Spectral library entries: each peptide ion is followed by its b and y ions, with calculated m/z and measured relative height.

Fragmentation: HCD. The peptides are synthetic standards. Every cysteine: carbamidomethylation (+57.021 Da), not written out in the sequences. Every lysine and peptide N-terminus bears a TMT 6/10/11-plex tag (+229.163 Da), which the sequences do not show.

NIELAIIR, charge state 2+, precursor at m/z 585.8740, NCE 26
175.119 100 y1
288.203 5 y2
344.213 25 b1
401.287 4 y3
457.297 17 b2
472.324 5 y4
699.424 16 b4
714.451 17 y6
770.461 47 b5
827.535 16 y7
883.545 57 b6
996.629 38 b7

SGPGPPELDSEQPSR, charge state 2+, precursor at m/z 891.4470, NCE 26
175.119 8 y1
317.202 26 b1
359.204 16 y3
374.224 33 b2
471.276 3 b3
487.262 34 y4
528.298 28 b4
616.305 2 y5
625.351 4 b5
627.802 6 y11^2+
703.337 100 y6
704.839 5 y13^2+
733.350 10 y14^2+
818.364 5 y7
851.446 17 b7
931.448 13 y8
964.530 7 b8
1060.491 1 y9
1079.557 76 b9
1157.543 7 y10
1166.589 2 b10
1254.596 16 y11
1295.632 25 b11
1311.618 4 y12
1408.670 16 y13
1423.690 21 b12
1465.692 13 y14
1607.775 2 b14

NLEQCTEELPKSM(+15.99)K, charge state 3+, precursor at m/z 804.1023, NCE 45
344.213 100 b1
376.276 34 y1
457.297 56 b2
484.304 1 y4^2+
532.831 1 y5^2+
586.340 84 b3
610.343 2 y3
714.398 43 b4
874.429 20 b5
900.982 3 b11^2+
944.498 1 b12^2+
975.477 13 b6
977.505 2 y12^2+
1104.519 26 b7
1233.562 33 b8
1346.646 10 b9

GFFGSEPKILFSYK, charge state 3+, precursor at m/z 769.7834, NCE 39
287.192 42 b1
376.276 58 y1
434.260 46 b2
539.339 32 y2
581.328 26 b3
626.371 57 y3
638.350 16 b4
654.871 78 b8^2+
678.936 3 y7^2+
711.413 46 b9^2+
725.382 26 b5
727.463 100 y8^2+
767.955 38 b10^2+
773.440 58 y4
791.984 3 y9^2+
835.500 2 y10^2+
841.490 15 b11^2+
854.425 61 b6
864.011 14 y11^2+
885.006 9 b12^2+
886.524 43 y5
937.545 9 y12^2+
951.477 3 b7
966.537 4 b13^2+
999.608 15 y6
1011.079 4 y13^2+
1453.918 3 y8

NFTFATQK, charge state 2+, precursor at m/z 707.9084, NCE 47
344.213 100 b1
376.276 36 y1
491.282 37 b2
504.334 13 y2
592.329 38 b3
605.382 13 y3
676.419 8 y4
739.398 16 b4
810.435 8 b5
823.488 4 y5
911.482 2 b6
924.535 2 y6